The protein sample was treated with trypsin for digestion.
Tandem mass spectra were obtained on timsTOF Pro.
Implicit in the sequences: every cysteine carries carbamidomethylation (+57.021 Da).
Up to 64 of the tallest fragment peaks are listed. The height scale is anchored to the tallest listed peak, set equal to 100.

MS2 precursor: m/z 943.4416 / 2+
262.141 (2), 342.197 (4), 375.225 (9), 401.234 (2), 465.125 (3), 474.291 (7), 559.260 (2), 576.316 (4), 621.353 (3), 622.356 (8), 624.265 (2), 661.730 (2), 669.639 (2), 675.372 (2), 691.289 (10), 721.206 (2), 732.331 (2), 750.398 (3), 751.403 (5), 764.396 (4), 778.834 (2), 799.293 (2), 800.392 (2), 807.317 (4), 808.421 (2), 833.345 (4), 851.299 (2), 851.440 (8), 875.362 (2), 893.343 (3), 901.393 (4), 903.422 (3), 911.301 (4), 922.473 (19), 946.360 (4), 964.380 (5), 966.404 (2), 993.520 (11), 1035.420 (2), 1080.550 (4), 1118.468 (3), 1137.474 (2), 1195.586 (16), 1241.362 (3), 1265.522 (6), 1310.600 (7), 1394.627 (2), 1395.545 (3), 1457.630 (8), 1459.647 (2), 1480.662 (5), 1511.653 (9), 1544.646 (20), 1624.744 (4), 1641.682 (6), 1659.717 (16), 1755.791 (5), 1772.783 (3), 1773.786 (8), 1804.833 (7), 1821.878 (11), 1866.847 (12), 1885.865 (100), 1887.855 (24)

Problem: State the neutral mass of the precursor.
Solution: It is 1884.869 Da, since (m/z − 1.00728) × 2 gives that value.

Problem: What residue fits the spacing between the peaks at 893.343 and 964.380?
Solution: Spacing 71.037 -> alanine (A), residue mass 71.037.

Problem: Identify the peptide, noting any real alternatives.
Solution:
- LLDSM[+15.9949]DDSAATEFVIDK [confident]

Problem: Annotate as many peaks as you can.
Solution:
| m/z | ion |
|---|---|
| 262.14 | y2 |
| 375.23 | y3 |
| 474.29 | y4 |
| 621.35 | y5 |
| 750.40 | y6 |
| 851.44 | y7 |
| 922.47 | y8 |
| 993.52 | y9 |
| 1080.55 | y10 |
| 1195.59 | y11 |
| 1310.60 | y12 |
| 1457.63 | y13 |
| 1544.65 | y14 |
| 1659.72 | y15 |
| 1772.78 | y16 |
| 342.20 | b3 |
| 691.29 | b6 |
| 893.34 | b8 |
| 964.38 | b9 |
| 1035.42 | b10 |
| 1265.52 | b12 |
| 1511.65 | b14 |
| 1624.74 | b15 |
| 1480.66 | y14-CH4SO |
| 1641.68 | y15-H2O |
| 1755.79 | y16-NH3 |
| 875.36 | b8-H2O |
| 946.36 | b9-H2O |
| 1118.47 | b11-H2O |
| 1885.87 | prec |
| 465.13 | int(DSM[+15.9949]D) |

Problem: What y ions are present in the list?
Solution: y2, y3, y4, y5, y6, y7, y8, y9, y10, y11, y12, y13, y14, y15 and y16.

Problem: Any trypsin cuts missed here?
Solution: No missed sites.

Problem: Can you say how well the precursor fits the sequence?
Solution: The m/z calculates to 943.4404, so the error is +1.3 ppm.

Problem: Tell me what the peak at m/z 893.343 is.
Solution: The peak at m/z 893.343 is assigned to b8, which represents the first 8 residues (LLDSMDDS), charge 1+.